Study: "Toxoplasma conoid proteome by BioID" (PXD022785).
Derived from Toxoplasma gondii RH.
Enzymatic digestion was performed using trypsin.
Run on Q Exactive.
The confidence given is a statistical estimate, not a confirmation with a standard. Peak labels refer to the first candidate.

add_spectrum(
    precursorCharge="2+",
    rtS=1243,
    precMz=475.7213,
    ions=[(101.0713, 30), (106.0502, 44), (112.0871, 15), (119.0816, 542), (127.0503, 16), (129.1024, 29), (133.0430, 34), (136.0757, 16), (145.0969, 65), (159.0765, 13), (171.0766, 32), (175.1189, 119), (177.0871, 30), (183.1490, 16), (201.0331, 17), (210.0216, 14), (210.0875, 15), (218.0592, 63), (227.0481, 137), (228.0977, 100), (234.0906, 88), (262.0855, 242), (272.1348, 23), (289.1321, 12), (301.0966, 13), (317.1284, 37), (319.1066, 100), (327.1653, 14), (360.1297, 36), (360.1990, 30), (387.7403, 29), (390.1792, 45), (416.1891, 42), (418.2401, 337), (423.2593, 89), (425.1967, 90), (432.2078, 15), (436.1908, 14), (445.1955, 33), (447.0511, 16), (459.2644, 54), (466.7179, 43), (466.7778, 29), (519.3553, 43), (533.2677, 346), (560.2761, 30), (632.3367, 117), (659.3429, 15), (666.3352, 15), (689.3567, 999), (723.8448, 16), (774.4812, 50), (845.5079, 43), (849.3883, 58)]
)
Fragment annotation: y1 +R at 175.12 | y4 +GSV at 418.24 | y5 +D at 533.27 | y6 +V at 632.34 | y7 +G at 689.36 | y8 +C[Carbamidomethyl] at 849.39 | y8++ at 425.20 | b2 +TC[Carbamidomethyl] at 262.09 | b3 +G at 319.11 | y8-H2O++ at 416.19 | b3-H2O at 301.10 | a2 at 234.09 | precursor-H2O++ at 466.72 | int C[Carbamidomethyl]G at 218.06 | int C[Carbamidomethyl]GV at 317.13 | R-NH3 immonium at 112.09 | C(cam) immonium at 133.04
Peptide candidates:
- TC[Carbamidomethyl]GVDGSVR [99%]
Modifications: carbamidomethylation on C2
Calculated monoisotopic mass: 949.4287 Da
Precursor mass error: -0.7 ppm
Backbone bonds with an ion: 6 of 8
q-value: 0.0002
Protein: Choline transporter-like protein (BN1205_051530, B9Q3S1)
Position in protein: 119-127
Species: Toxoplasma gondii
Measured neutral mass: 949.428 Da
Order not fixed by the main ion series: G6-V8